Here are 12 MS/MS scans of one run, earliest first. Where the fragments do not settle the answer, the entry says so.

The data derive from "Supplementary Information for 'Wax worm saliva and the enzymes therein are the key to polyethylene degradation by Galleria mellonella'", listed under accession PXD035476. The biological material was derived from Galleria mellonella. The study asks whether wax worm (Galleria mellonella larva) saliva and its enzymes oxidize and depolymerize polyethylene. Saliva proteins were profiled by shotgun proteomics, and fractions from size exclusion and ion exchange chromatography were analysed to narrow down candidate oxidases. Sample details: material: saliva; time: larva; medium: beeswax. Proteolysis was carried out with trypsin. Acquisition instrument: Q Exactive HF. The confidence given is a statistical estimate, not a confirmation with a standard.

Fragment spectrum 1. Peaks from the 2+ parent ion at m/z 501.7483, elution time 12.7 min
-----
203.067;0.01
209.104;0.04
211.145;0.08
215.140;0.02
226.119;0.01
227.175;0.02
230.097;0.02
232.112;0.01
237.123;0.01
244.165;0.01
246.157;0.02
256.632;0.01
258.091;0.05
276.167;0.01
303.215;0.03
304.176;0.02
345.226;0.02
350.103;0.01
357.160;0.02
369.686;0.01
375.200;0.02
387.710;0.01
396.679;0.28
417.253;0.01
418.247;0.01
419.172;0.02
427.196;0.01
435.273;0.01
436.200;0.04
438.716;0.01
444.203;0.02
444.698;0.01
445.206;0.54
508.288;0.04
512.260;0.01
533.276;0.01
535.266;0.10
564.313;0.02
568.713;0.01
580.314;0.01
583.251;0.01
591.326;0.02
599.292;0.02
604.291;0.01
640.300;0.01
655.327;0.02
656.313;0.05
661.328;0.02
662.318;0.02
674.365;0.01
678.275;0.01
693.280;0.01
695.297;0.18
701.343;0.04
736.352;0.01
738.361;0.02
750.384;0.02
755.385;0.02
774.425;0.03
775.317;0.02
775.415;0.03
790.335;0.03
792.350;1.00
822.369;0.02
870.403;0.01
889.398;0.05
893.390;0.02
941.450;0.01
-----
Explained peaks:
ion	m/z
y2 +TR	276.167
y3 +C(+57.02)	436.200
y4 +V	535.266
y5 +C(+57.02)	695.297
y6 +P	792.350
y6++	396.679
y7 +P	889.398
y7++	445.206
b2 +LP	211.145
y3-NH3	419.172
y5-NH3	678.275
y6-NH3	775.317
PC(+57.02)-CO internal	230.097
PC(+57.02) internal	258.091
PC(+57.02)V internal	357.160
Rank 1: LPPC(+57.02)VC(+57.02)TR (confidence 99%)
Protein match: Serine protease inhibitor dipetalogastin-like (LOC113516003, A0A6J1WUP5)
Protein positions: 19-26
Cleavage: one end was not made by the enzyme

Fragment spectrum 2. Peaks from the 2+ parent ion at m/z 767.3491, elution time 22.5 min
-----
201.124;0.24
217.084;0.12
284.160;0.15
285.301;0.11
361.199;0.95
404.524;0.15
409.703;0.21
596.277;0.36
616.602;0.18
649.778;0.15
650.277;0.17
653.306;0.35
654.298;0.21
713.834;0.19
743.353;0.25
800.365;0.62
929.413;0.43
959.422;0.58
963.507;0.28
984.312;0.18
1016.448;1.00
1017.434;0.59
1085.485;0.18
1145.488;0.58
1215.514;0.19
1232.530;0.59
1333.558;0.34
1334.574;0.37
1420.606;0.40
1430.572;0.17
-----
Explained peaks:
ion	m/z
y5	596.277
y6 +F	743.353
y7 +E(+57.02)	929.413
y8 +S	1016.448
y9 +E	1145.488
y10 +S	1232.530
y11 +T	1333.558
y12 +S	1420.606
b2 +IS	201.124
y10-NH3	1215.514
b3-H2O	284.160
SE internal	217.084
Rank 1: ISTSESE(+57.02)FGNSYR (confidence 60%)

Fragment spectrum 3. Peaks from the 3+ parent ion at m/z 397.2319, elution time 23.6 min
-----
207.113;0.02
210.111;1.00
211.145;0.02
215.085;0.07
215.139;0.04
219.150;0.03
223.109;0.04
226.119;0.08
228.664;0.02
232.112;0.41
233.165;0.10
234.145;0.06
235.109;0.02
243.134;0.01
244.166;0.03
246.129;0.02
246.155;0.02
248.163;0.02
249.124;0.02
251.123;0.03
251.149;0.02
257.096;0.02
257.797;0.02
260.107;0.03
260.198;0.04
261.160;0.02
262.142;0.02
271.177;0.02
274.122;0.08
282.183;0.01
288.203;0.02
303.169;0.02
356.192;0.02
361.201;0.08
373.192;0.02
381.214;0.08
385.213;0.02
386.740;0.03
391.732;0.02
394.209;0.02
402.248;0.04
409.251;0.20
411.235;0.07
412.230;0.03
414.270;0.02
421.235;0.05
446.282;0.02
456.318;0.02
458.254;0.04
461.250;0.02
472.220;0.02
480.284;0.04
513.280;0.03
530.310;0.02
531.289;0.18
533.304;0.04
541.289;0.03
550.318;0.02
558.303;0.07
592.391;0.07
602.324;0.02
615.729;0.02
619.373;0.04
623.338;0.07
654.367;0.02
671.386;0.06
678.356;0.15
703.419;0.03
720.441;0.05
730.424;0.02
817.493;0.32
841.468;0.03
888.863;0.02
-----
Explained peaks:
ion	m/z
y2 +LK	260.198
y5 +QK(+57.02)F	720.441
y6 +P	817.493
y6++	409.251
b2 +IC(+57.02)	274.122
b3 +V	373.192
y5-NH3	703.419
b8-H2O++	513.280
a2	246.129
Rank 1: IC(+57.02)VPQK(+57.02)FLK (confidence 70%)

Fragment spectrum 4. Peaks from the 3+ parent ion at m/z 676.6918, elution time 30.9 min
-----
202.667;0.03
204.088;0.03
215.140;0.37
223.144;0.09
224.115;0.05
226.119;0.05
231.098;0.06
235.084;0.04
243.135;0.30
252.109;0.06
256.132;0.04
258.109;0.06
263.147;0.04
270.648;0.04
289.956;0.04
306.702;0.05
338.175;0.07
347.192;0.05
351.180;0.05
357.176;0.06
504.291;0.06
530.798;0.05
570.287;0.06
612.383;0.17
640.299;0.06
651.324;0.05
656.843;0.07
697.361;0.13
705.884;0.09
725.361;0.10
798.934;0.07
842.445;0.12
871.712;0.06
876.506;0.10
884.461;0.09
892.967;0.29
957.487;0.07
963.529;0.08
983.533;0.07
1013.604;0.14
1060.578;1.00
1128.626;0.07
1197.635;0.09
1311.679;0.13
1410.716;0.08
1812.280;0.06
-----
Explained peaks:
ion	m/z
y5	612.383
y7 +YT	876.506
y8 +S	963.529
y9 +P	1060.578
y9++	530.798
y10 +H	1197.635
y11 +N	1311.679
y12++ +V	705.884
y14++ +SV	798.934
y15++ +S	842.445
y16++ +T	892.967
y17++ +E	957.487
b2 +IE	243.135
y12-NH3++	697.361
y16-NH3++	884.461
a2	215.140
NH-CO internal	224.115
PQ internal	226.119
ET internal	231.098
NH internal	252.109
VNH internal	351.180
Rank 1: IETSSVVNHPSYTPQLVR selected as M+1 (confidence 99%)
Protein match: Brachyurin-like (LOC113513016, A0A6J3C3E1)
Protein positions: 132-149

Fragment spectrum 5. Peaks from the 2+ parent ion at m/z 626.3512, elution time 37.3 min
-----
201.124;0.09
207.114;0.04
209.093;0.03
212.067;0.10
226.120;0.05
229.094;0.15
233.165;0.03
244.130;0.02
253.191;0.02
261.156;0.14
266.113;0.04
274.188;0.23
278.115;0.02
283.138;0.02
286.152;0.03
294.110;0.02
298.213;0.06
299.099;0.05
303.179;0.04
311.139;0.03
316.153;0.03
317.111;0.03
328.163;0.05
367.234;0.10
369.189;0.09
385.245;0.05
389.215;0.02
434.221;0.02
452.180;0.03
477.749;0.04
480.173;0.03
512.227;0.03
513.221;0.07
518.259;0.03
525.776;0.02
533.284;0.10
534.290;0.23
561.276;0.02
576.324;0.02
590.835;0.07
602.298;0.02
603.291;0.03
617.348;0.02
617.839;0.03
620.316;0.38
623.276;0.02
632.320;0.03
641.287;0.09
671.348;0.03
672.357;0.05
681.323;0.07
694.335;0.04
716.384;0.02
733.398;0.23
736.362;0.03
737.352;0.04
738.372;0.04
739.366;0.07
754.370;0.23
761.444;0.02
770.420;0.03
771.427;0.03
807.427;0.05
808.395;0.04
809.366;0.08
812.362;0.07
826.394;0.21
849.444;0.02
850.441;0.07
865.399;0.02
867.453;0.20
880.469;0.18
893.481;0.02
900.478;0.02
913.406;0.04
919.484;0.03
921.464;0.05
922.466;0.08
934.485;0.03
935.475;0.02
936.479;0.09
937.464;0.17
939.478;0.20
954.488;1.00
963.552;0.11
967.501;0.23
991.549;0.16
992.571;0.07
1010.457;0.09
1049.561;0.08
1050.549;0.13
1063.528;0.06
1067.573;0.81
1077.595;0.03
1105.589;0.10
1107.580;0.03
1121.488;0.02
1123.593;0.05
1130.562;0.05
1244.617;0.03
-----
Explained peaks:
ion	m/z
y2 +NK	261.156
y5 +QTE(+21.98)	641.287
y6 +L	754.370
y7 +L	867.453
y8 +S	954.488
y8++	477.749
y9 +I	1067.573
y9++	534.290
y10++ +I	590.835
b3 +AII	298.213
b4 +S	385.245
b9	991.549
b10 +N	1105.589
y2-NH3	244.130
y5-H2O	623.276
y6-H2O	736.362
y6-NH3	737.352
y7-H2O	849.444
y8-H2O	936.479
y8-NH3	937.464
y9-H2O	1049.561
y9-NH3	1050.549
y9-NH3++	525.776
b4-H2O	367.234
a9	963.552
a10	1077.595
precursor-H2O++	617.348
precursor-NH3++	617.839
IS internal	201.124
Rank 1: AIISLLQTENK + a sodium ion in place of a proton (+21.982 Da) (site open) (confidence 90%)
Protein match: Apolipophorin isoform X1 (LOC113521068, A0A6J1X726)
Protein positions: 142-152

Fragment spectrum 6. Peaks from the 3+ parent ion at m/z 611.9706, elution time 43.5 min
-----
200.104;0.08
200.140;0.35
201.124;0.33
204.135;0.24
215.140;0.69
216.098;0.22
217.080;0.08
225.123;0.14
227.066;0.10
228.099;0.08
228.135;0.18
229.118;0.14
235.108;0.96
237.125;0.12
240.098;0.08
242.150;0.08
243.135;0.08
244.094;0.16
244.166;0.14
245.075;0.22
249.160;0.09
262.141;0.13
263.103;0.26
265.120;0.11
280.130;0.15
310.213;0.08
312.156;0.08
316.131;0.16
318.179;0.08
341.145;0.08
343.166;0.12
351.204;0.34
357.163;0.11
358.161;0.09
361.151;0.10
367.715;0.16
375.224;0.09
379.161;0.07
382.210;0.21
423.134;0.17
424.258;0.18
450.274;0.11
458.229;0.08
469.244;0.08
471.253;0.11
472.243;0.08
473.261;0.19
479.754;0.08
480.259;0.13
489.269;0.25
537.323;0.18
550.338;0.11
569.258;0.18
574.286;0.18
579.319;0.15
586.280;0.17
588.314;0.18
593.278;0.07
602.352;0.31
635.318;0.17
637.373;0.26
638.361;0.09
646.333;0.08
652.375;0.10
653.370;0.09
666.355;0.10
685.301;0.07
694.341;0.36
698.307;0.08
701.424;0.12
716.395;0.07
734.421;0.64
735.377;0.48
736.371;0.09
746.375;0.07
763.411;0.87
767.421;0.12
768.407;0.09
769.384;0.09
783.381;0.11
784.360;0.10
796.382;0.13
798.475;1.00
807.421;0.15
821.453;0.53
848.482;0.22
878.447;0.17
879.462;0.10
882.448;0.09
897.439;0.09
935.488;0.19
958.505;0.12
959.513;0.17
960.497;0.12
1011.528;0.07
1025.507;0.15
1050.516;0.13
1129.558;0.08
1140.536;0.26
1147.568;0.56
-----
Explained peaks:
ion	m/z
y5	666.355
y6 +P	763.411
y6++	382.210
y7 +D	878.447
y8 +F	1025.507
y9 +D	1140.536
b2 +SL	201.124
Rank 1: SLYTNIDFDPEAYRK selected as M+2 (confidence 90%)
Protein match: Cytosolic non-specific dipeptidase (LOC113522953, A0ABM3MRE5)
Protein positions: 324-338

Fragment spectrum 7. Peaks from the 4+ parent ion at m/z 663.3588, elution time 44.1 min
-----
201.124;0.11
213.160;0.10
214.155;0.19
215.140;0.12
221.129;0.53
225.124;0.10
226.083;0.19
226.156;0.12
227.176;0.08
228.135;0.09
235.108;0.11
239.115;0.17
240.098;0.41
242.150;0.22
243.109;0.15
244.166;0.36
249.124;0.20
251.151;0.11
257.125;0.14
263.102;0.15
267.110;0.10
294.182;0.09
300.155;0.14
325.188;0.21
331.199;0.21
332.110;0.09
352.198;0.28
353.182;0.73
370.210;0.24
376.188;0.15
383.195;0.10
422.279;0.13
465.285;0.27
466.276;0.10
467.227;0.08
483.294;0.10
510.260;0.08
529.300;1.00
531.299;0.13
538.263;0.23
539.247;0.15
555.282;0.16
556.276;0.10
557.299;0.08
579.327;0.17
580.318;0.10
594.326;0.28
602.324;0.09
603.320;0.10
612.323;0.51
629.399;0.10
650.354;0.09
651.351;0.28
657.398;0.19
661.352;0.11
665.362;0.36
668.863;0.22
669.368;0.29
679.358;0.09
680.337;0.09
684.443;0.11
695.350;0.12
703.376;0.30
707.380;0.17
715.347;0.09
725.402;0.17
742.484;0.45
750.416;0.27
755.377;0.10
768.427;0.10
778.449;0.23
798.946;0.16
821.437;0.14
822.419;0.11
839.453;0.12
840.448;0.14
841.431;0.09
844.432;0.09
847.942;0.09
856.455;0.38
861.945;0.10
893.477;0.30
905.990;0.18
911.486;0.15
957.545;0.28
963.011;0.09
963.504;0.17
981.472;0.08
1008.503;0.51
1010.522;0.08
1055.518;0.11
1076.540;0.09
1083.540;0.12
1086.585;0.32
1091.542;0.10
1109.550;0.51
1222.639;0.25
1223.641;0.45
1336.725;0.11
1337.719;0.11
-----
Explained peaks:
ion	m/z
y2 +PK	244.166
y3 +S	331.199
y5 +PT	529.300
y6 +K	657.398
y9 +SNV	957.545
y10 +E	1086.585
y11 +H	1223.641
y11++	612.323
y12 +L	1336.725
y12++	668.863
y14++ +FL	798.946
y15++ +D	856.455
y16++ +V	905.990
y17++ +N	963.011
b2 +QQ	257.125
b3 +L	370.210
b4 +L	483.294
b6 +NQ	725.402
y2-H2O	226.156
y11-H2O++	603.320
y15-NH3++	847.942
b2-H2O	239.115
b2-NH3	240.098
b3-H2O	352.198
b3-NH3	353.182
b4-H2O	465.285
b5-H2O	579.327
b5-NH3	580.318
b6-H2O	707.380
b7-H2O	821.437
b7-NH3	822.419
QL-CO internal	214.155
LL internal	227.176
LN internal	228.135
DF-CO internal	235.108
QL internal	242.150
NQ internal	243.109
LH internal	251.151
DF internal	263.102
HE internal	267.110
DFL internal	376.188
PTSP internal	383.195
LHES internal	467.227
y12++ isotope	669.368
y17++ isotope	963.504
y12 isotope	1337.719
Rank 1: QQLLNQNVDFLLHESNVKPTSPK selected as M+1 (confidence 99%)
Protein match: Endoribonuclease CG2145 (LOC113518153, A0A6J1WT50)
Protein positions: 29-51

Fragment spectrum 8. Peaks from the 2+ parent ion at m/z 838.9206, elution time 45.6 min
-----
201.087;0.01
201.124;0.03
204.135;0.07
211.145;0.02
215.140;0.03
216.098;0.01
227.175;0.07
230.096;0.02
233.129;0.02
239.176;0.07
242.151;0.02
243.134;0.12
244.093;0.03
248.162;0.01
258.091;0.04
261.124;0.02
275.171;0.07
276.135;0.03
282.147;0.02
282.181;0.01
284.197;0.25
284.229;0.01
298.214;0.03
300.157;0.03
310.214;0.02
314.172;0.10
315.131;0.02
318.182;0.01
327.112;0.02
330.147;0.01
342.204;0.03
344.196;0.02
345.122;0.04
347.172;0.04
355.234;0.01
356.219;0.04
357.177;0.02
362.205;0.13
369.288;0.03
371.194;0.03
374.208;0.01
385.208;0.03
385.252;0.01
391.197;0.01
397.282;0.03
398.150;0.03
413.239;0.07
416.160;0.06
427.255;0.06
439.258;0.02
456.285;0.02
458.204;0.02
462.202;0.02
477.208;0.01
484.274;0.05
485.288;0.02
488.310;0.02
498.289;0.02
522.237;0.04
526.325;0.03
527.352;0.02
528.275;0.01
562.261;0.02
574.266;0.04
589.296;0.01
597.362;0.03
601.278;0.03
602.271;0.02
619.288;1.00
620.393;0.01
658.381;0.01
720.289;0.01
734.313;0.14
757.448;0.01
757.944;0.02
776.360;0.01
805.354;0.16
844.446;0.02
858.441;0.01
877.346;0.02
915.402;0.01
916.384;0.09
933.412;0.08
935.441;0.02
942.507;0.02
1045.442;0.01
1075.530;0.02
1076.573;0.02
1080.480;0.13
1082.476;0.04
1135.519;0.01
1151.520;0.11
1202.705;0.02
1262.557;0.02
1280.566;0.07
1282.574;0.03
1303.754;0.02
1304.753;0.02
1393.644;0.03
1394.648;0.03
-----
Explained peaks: none
Rank 1: no peptide assigned

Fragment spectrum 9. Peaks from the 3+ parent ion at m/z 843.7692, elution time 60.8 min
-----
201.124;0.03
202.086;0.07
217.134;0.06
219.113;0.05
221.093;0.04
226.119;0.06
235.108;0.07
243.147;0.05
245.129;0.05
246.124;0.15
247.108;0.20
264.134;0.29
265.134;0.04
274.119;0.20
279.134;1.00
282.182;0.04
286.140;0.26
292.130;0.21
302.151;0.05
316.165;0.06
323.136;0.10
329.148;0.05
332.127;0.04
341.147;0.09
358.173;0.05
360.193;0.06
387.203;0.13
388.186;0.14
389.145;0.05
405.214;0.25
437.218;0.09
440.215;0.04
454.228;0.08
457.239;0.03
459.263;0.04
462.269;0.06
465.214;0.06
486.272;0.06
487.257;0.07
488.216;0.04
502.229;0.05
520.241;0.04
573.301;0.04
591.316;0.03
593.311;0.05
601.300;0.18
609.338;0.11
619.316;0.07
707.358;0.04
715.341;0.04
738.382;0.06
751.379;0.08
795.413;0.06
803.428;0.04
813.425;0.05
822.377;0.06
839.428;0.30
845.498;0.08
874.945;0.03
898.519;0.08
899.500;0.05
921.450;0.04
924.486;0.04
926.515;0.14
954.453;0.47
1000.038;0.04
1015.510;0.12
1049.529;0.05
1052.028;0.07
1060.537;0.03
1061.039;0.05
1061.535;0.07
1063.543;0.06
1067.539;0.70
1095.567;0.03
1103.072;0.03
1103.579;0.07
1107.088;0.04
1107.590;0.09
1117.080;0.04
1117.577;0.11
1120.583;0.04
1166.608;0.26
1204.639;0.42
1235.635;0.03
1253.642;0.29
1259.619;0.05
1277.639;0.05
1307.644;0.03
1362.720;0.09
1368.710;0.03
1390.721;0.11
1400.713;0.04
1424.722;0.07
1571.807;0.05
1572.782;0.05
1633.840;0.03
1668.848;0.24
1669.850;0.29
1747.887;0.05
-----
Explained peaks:
ion	m/z
y2 +PY	279.134
y7	845.498
y9 +FD	1107.590
y10 +P	1204.639
y12 +GY	1424.722
y13 +F	1571.807
y14 +P	1668.848
b2 +QY	292.130
b3 +I	405.214
b5 +VD	619.316
b2-H2O	274.119
b3-H2O	387.203
b3-NH3	388.186
b4-H2O	486.272
b4-NH3	487.257
b5-H2O	601.300
b6-H2O	715.341
b11-H2O	1307.644
b18-H2O++	1060.537
b18-NH3++	1061.039
b19-H2O++	1117.080
b19-NH3++	1117.577
a2	264.134
a5	591.316
PFG internal	302.151
VDN internal	329.148
DNK internal	358.173
VDNK internal	457.239
PFGY internal	465.214
b18-NH3++ isotope	1061.535
y14 isotope	1669.850
Rank 1: QYIVDNKPFGYPFDRPVTLPY (confidence 99%)
Protein match: Arylphorin (LOC113516268, Q24995)
Protein positions: 646-666
Cleavage: one end was not made by the enzyme

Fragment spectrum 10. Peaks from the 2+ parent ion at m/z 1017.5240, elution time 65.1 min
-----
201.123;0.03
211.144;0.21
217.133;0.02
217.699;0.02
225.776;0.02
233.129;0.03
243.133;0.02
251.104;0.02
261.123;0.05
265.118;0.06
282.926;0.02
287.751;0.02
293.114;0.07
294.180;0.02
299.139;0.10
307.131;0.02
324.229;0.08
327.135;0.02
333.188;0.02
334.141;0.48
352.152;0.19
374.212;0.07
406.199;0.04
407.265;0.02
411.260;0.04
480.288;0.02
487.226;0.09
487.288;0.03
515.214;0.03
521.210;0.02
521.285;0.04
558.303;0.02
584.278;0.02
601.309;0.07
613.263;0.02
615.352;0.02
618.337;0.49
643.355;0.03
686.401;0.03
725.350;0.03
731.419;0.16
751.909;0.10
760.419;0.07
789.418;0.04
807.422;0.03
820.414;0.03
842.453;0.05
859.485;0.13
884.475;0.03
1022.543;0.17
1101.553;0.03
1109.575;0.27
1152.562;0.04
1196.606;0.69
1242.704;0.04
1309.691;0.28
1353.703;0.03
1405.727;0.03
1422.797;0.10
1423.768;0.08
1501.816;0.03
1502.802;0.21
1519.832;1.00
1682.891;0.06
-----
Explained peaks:
ion	m/z
y3 +AQR	374.212
y4 +F	521.285
y5 +P	618.337
y6 +L	731.419
y7 +Q	859.485
y8 +Y	1022.543
y9 +S	1109.575
y10 +S	1196.606
y11 +L	1309.691
y13 +PL	1519.832
y13++	760.419
y14 +Y	1682.891
b3 +TSY	352.152
b4 +Y	515.214
b6 +PL	725.350
y5-NH3	601.309
y7-NH3	842.453
y13-H2O	1501.816
y13-NH3	1502.802
y13-NH3++	751.909
b3-H2O	334.141
LS internal	201.123
PL internal	211.144
YP-CO internal	233.129
SY internal	251.104
YP internal	261.123
YY-CO internal	299.139
PLL internal	324.229
YY internal	327.135
PLLS internal	411.260
YPLL internal	487.288
Rank 1: TSYYPLLSSYQLPFAQR (confidence 99%)
Protein match: Arylphorin (LOC113516268, Q24995)
Protein positions: 300-316
Cleavage: one end was not made by the enzyme

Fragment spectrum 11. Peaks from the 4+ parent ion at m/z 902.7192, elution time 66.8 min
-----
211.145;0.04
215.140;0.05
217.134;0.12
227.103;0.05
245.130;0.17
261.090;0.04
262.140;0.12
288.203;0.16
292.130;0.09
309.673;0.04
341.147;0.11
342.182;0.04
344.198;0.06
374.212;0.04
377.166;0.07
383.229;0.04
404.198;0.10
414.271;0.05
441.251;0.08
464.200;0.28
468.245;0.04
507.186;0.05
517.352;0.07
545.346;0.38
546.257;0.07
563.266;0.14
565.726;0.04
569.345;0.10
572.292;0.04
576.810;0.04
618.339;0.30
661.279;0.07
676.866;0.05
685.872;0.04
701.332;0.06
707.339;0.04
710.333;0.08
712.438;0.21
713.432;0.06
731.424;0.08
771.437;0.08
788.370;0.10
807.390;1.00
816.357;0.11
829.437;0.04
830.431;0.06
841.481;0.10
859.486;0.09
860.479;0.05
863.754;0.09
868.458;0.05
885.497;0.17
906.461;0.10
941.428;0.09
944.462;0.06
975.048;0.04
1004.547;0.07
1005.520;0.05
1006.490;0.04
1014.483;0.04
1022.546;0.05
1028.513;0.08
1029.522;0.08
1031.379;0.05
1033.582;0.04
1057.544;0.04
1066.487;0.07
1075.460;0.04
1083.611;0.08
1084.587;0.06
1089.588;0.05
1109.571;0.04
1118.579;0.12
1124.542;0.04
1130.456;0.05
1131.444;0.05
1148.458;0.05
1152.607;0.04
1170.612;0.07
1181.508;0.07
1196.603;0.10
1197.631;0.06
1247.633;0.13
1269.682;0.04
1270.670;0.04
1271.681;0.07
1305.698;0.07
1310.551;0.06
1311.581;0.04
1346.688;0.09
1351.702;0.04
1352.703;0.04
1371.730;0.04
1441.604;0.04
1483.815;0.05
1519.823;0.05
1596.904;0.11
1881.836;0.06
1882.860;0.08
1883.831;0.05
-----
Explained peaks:
ion	m/z
y2 +DK	262.140
y3 +D	377.166
y4 +S	464.200
y5 +V	563.266
y6 +F	710.333
y7 +P	807.390
y7++	404.198
y8 +V	906.461
y9 +C(+57.02)	1066.487
y10 +D	1181.508
y11 +E	1310.551
y12 +M	1441.604
y16	1881.836
y16++	941.428
b5	545.346
b7 +PE	771.437
b8 +N	885.497
b11 +PTS	1170.612
b12 +V	1269.682
b13++ +T	685.872
b14 +L	1483.815
b15 +I	1596.904
b19++	1033.582
b23++	1270.670
y19-H2O++	1109.571
b8-NH3	868.458
b11-H2O	1152.607
b11-H2O++	576.810
b13-H2O	1352.703
b13-H2O++	676.866
a5	517.352
LP internal	211.145
TL internal	215.140
PF-CO internal	217.134
PE internal	227.103
PF internal	245.130
ME internal	261.090
PEN internal	341.147
PPF internal	342.182
PFV internal	344.198
PPFV internal	441.251
PFVSD internal	546.257
PPFVM internal	572.292
PFVSDD internal	661.279
PPFVME internal	701.332
Rank 1: KFVGLPENPTSVTLIKPPFVMEDC(+57.02)VPFVSDDK selected as M+2 (confidence 99%)

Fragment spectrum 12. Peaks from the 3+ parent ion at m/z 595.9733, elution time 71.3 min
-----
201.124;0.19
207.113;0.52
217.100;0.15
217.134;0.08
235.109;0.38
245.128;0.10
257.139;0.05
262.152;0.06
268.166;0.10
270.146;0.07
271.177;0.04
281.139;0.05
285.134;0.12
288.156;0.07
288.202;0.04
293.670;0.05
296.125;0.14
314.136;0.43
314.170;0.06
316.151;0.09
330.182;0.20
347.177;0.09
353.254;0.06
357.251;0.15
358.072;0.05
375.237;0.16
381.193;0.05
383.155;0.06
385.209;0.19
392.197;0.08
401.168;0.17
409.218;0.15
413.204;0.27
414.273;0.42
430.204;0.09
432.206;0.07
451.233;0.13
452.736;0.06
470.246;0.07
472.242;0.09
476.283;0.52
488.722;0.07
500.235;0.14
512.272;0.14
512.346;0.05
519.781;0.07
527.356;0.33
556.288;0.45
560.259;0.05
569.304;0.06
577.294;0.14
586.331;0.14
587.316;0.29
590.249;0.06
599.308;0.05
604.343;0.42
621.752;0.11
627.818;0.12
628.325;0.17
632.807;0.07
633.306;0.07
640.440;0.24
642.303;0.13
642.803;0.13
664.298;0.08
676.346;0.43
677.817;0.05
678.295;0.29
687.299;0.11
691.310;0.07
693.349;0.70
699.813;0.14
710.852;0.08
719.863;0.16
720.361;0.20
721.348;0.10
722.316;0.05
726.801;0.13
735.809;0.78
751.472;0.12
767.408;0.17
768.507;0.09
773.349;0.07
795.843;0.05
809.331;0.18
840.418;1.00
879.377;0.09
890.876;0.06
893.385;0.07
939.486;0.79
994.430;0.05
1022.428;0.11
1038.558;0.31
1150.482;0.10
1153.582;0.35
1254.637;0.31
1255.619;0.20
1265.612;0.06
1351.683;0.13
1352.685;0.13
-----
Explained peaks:
ion	m/z
y2 +SR	262.152
y3 +F	409.218
y4 +F	556.288
y5 +H	693.349
y5++	347.177
y6 +F	840.418
y7 +V	939.486
y7++	470.246
y8 +V	1038.558
y8++	519.781
y9 +D	1153.582
y9++	577.294
y10 +T	1254.637
y10++	627.818
y11 +P	1351.683
y11++	676.346
y12++ +S	719.863
b2 +FS	235.109
y2-NH3	245.128
y3-NH3	392.197
y12-H2O++	710.852
b2-H2O	217.100
b3-H2O	330.182
a2	207.113
SL internal	201.124
FH-CO internal	257.139
SLS-H2O internal	270.146
FH internal	285.134
SLS internal	288.156
PTD-H2O internal	296.125
PTD internal	314.136
DVV internal	314.170
TDV internal	316.151
SLSP internal	385.209
SPTD internal	401.168
PTDV internal	413.204
FHF internal	432.206
PTDVV internal	512.272
y10++ isotope	628.325
y12++ isotope	720.361
y11 isotope	1352.685
Rank 1: FSLSPTDVVFHFFSR (confidence 99%)
Protein match: Pancreatic triacylglycerol lipase-like (LOC113518128, A0A6J1WZM7)
Protein positions: 20-34
Cleavage: one end was not made by the enzyme